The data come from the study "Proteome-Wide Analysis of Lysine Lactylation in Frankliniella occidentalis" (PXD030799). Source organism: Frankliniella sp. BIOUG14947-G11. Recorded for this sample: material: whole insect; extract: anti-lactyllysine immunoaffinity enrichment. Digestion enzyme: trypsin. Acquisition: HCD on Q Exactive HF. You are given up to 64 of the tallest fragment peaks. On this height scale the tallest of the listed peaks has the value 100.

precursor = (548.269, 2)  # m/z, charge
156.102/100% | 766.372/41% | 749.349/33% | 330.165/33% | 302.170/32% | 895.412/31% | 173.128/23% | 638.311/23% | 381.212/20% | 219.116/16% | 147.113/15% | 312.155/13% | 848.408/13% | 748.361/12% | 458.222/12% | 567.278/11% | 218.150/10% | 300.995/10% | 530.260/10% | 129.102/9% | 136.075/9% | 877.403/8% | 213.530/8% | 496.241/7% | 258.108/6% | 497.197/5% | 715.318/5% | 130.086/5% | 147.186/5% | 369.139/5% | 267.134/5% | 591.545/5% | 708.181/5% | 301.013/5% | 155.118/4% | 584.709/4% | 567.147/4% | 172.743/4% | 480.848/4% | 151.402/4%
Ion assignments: 766.372: y7, 749.349: y7-NH3, 330.165: b2, 302.170: a2, 895.412: y8, 173.128: a1, 638.311: y6, 381.212: y3, 147.113: y1, 312.155: b2-H2O, 748.361: y7-H2O, 458.222: b3, 567.278: y5, 218.150: y2, 129.102: y1-H2O, 136.075: Imm-Y, 877.403: y8-H2O, 496.241: y4, 258.108: internal EQ, 715.318: b6, 130.086: y1-NH3
Candidate peptides:
#1 K[Lactyl]EQAADYAK (90%)
Modified residues: lactylation on K1
Chemical formula: C47H74N12O18
Cleavages seen: 8 of 8
Neutral mass: 1094.523 Da
Order not fixed by the main ion series: none